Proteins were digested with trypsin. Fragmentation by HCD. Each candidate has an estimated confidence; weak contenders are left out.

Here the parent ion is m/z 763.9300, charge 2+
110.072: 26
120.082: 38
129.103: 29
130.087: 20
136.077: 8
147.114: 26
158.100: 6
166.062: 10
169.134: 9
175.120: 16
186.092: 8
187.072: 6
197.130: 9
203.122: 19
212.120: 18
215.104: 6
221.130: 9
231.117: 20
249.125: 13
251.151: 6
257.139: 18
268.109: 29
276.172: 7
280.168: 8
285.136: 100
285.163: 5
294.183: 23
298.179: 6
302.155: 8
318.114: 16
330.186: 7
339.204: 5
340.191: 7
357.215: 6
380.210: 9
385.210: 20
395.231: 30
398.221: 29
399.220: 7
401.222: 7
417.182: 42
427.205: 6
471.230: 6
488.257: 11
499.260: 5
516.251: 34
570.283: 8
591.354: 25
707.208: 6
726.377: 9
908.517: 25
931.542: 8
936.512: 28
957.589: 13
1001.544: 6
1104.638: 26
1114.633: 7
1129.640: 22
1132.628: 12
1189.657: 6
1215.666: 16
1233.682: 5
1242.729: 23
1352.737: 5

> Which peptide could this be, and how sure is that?
1. FHLGDRPIPVTFK 99%

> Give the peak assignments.
110.072 -> imm. H, 120.082 -> imm. F, 129.103 -> y1-H2O, 130.087 -> y1-NH3, 147.114 -> y1, 169.134 -> internal-PV-CO, 197.130 -> internal-PV, 221.130 -> internal-TF-CO, 249.125 -> internal-TF, 251.151 -> internal-HL, 257.139 -> a2, 276.172 -> y2-H2O, 280.168 -> internal-PVT-H2O, 285.136 -> b2, 294.183 -> y2, 298.179 -> internal-PVT, 380.210 -> b3-H2O, 395.231 -> y3, 398.221 -> b3, 591.354 -> y5, 726.377 -> b6, 908.517 -> a8, 936.512 -> b8, 957.589 -> y8, 1104.638 -> a10, 1114.633 -> b10-H2O, 1129.640 -> y10, 1132.628 -> b10, 1215.666 -> b11-H2O, 1233.682 -> b11, 1242.729 -> y11

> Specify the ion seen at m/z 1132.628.
Assignment for m/z 1132.628: b10, i.e. the first 10 residues (FHLGDRPIPV), charge 1+.